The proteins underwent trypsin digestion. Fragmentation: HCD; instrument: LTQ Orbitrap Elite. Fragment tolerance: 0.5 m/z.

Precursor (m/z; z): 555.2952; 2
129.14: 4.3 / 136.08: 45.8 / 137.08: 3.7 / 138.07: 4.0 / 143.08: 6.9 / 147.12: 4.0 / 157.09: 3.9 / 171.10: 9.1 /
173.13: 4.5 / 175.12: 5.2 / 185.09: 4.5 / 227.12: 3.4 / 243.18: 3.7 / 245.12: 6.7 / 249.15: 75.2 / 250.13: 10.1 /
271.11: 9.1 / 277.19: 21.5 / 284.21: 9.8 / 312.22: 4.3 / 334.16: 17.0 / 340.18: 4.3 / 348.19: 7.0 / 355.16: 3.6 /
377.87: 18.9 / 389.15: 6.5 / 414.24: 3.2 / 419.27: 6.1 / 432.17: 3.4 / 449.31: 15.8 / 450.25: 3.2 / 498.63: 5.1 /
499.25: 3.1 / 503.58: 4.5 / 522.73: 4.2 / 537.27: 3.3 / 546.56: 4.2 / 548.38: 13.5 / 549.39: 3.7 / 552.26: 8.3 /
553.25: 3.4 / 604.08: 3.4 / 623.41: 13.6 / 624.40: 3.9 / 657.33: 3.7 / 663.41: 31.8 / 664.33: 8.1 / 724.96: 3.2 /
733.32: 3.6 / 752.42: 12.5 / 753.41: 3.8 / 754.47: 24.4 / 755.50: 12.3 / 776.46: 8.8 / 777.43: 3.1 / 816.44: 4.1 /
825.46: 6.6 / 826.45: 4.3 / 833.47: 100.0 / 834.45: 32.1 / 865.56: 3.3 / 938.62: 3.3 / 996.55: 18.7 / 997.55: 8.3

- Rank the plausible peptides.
  LYGIDVTNSK (prob. 0.99)

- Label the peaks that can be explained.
  147.12 (y1+), 348.19 (y3+), 449.31 (y4+), 548.38 (y5+), 663.41 (y6+), 776.46 (y7+), 833.47 (y8+), 996.55 (y9+), 277.19 (b2+), 334.16 (b3+), 129.14 (y1-H2O+), 432.17 (y4-NH3+), 816.44 (y8-NH3+), 249.15 (a2+), 419.27 (a4+), 136.08 (imm. Y), 450.25 (y4+ isotope), 549.39 (y5+ isotope), 664.33 (y6+ isotope), 777.43 (y7+ isotope), 834.45 (y8+ isotope), 997.55 (y9+ isotope)

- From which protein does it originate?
  Heat shock protein DnaJ domain protein (Ccel_0397, B8I5W5, Ruminiclostridium cellulolyticum), residues 259 to 268.

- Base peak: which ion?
  The ion at m/z 833.47 is y8+, corresponding to the last 8 residues (GIDVTNSK), charge 1+.

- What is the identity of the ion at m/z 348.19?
  m/z 348.19 is labelled y3+, which refers to the last 3 residues (NSK), charge 1+.